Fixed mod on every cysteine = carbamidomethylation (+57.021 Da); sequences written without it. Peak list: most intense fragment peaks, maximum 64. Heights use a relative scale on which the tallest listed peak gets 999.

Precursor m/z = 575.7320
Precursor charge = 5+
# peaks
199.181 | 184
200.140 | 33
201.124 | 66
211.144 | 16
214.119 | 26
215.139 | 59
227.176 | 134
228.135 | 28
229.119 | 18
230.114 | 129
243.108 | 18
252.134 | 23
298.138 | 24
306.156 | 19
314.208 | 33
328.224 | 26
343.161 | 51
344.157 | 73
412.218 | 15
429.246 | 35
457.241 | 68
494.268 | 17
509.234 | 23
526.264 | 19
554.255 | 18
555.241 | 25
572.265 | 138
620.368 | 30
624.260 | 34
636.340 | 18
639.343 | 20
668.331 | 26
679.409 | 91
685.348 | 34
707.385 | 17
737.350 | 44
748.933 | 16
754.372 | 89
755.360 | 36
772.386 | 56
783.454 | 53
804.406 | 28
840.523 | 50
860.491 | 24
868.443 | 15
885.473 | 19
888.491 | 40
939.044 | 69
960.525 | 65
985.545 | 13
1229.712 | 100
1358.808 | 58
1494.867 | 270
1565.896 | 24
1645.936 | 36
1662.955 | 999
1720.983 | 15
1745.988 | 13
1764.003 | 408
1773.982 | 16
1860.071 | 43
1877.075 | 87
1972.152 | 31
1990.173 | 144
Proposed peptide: TQNIDLSLLLTPAHKLRPGVATFNVR
Certainty: 99%
Chemical formula: C129H216N38O36
Monoisotopic mass: 2873.6239 Da
Precursor error: -0.1 ppm
Share of listed intensity explained: 88%
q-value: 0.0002
Residues whose order the peaks leave open: T1-Q2, L16-R17, P18-V20, T22-R26
Matched peaks:
- y5, 636.340
- y6, 707.385
- y9, 960.525
- y11, 1229.712
- y12++, 679.409
- y13, 1494.867
- y14, 1565.896
- y14++, 783.454
- y15, 1662.955
- y16, 1764.003
- y17, 1877.075
- y17++, 939.044
- y18, 1990.173
- b2, 230.114
- b3, 344.157
- b4, 457.241
- b5, 572.265
- b6, 685.348
- b7, 772.386
- b8, 885.473
- b15, 1645.936
- y16-H2O, 1745.988
- y17-NH3, 1860.071
- y18-H2O, 1972.152
- b5-H2O, 554.255
- b5-NH3, 555.241
- b6-NH3, 668.331
- b7-H2O, 754.372
- b7-NH3, 755.360
- b8-NH3, 868.443
- a4, 429.246
- int(LL-CO), 199.181
- int(NI-CO), 200.140
- int(LS), 201.124
- int(NV), 214.119
- int(LT), 215.139
- int(LL), 227.176
- int(NI), 228.135
- int(ID), 229.119
- int(QN), 243.108
- int(PAH), 306.156
- int(LSL), 314.208
- int(LLT), 328.224
- int(NID), 343.161

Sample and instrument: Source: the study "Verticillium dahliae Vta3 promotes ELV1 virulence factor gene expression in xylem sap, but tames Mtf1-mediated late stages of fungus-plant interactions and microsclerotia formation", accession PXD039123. Biological source: Verticillium dahliae JR2. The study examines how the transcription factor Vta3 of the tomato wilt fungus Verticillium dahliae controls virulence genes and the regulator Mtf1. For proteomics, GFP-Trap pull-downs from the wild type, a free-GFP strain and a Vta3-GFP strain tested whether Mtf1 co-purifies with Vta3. Sample conditions: strain: JR2; material: mycelium; medium: potato dextrose medium; time: 5 days growth; extract: GFP-Trap pull-down eluate. The enzyme used for digestion was trypsin. The instrument in this experiment was Q Exactive HF. The peak lists were processed by MaxQuant, which moves fragments of known charge to their 1+ m/z.